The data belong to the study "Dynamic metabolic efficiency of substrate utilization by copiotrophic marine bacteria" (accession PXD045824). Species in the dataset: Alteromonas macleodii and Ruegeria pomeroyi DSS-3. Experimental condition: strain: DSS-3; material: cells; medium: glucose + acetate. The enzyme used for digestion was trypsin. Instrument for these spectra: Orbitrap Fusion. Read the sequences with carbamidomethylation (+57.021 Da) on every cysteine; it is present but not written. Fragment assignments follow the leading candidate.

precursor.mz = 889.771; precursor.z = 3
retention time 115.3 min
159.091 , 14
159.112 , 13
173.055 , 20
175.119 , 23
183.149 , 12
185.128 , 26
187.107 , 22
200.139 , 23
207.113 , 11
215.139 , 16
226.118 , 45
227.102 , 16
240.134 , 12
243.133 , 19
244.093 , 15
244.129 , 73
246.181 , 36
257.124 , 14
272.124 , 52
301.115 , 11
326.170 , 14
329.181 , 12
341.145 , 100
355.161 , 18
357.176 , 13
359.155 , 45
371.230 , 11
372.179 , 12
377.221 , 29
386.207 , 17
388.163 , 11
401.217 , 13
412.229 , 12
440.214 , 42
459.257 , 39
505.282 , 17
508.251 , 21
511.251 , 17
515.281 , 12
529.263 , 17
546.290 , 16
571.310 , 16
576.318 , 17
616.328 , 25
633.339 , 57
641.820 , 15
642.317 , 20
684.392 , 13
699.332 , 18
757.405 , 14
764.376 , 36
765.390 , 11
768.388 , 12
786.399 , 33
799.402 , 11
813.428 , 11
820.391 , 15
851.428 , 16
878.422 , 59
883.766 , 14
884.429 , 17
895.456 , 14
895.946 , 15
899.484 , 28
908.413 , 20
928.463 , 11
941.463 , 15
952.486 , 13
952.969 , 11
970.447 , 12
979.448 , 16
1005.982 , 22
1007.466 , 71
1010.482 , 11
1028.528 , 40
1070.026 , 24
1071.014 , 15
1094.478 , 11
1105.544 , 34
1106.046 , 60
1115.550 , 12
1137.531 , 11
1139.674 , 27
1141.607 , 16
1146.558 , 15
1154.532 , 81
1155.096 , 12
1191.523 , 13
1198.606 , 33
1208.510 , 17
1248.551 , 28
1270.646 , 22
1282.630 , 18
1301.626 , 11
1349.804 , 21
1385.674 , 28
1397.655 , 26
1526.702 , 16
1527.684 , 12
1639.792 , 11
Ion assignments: 246.181 is y2 +VK | 377.221 is y3 +M | 505.282 is y4 +Q | 576.318 is y5 +A | 633.339 is y6 +G | 764.376 is y7 +M | 878.422 is y8 +N | 1007.466 is y9 +E | 1154.532 is y10 +F | 1282.630 is y11 +K | 641.820 is y11++ | 1397.655 is y12 +D | 699.332 is y12++ | 1526.702 is y13 +E | 1639.792 is y14 +L | 820.391 is y14++ | 941.463 is y16++ +IE | 1005.982 is y17++ +E | 1070.026 is y18++ +K | 1105.544 is y19++ +A | 1155.096 is y20++ +V | 1198.606 is y21++ +S | 799.402 is y21+++ | 851.428 is y23+++ +GV | 173.055 is b2 +DG | 272.124 is b3 +V | 359.155 is b4 +S | 529.263 is b6 +VA | 329.181 is b7++ +K | 786.399 is b8 +E | 899.484 is b9 +I | 1028.528 is b10 +E | 1141.607 is b11 +L | 571.310 is b11++ | 1270.646 is b12 +E | 1385.674 is b13 +D | 895.456 is b16++ +KFE | 1146.558 is y20-NH3++ | 341.145 is b4-H2O | 440.214 is b5-H2O | 511.251 is b6-H2O | 768.388 is b8-H2O | 1137.531 is b21-NH3++ | 244.129 is a3 | 883.766 is precursor-H2O+++ | 159.112 is internal-VS-CO | 187.107 is internal-VS | 200.139 is internal-AK | 215.139 is internal-EI-CO | 243.133 is internal-EI | 244.093 is internal-EN | 257.124 is internal-GAQ | 371.230 is internal-KEI | 372.179 is internal-EIE | 388.163 is internal-MGAQ | 642.317 is y11++ isotope | 1106.046 is y19++ isotope
Rank 1: DGVSVAKEIELEDKFENMGAQMVK
Conf.: 99%
Mods: none; Cleavages seen: 22 of 23; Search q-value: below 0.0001; Measured neutral mass: 2666.291 Da; Residues whose order the peaks leave open: V23-K24